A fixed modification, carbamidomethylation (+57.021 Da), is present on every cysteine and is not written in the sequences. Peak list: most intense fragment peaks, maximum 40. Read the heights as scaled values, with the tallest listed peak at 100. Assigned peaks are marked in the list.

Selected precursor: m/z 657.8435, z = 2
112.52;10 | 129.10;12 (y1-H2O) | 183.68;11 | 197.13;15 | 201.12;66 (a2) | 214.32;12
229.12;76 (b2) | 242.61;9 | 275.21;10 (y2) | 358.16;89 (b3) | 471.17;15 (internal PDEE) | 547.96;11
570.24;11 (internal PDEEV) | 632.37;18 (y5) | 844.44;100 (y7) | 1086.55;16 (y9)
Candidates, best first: {"VEELPDEEVKK": "99%"}
PTMs: none | Elemental formula: C57H95N13O22 | Precursor error: +0.7 ppm | Share of listed intensity explained: 86% | Cleavages seen: 5 of 10 | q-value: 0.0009 | Residues the ladder does not order: V1-E2, P5-D6, E7-V9

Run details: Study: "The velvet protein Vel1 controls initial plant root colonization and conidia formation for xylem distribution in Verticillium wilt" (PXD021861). The sample was prepared from Verticillium dahliae JR2. Experimental condition: strain: JR2; material: mycelium; medium: potato dextrose medium; time: 72 h growth; extract: GFP-Trap affinity pull-down. Protease used: trypsin. The instrument used was Q Exactive HF. Charge deconvolution was applied to those fragments whose charge was readable.